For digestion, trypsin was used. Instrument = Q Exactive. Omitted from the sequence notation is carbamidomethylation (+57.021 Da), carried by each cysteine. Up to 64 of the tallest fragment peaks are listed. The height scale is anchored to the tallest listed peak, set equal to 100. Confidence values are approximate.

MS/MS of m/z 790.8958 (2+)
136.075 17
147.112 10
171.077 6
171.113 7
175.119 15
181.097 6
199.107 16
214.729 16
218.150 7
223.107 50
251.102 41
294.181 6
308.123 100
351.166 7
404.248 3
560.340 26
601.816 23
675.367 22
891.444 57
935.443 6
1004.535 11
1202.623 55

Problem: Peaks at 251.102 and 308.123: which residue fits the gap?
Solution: The residue mass of glycine (G) is 57.021, which matches the gap of 57.021.

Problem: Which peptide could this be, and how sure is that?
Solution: SYGAPTITN(+0.98)DGVSVAK
Posterior probability: 98%
Competing matches: -

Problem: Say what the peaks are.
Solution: 147.112 -> y1, 218.150 -> y2, 404.248 -> y4, 560.340 -> y6, 675.367 -> y7, 891.444 -> y9, 1202.623 -> y12, 601.816 -> y12^2+, 251.102 -> b2, 308.123 -> b3, 223.107 -> a2, 171.113 -> VA internal, 181.097 -> PT-18 internal, 199.107 -> PT internal, 136.075 -> Y immonium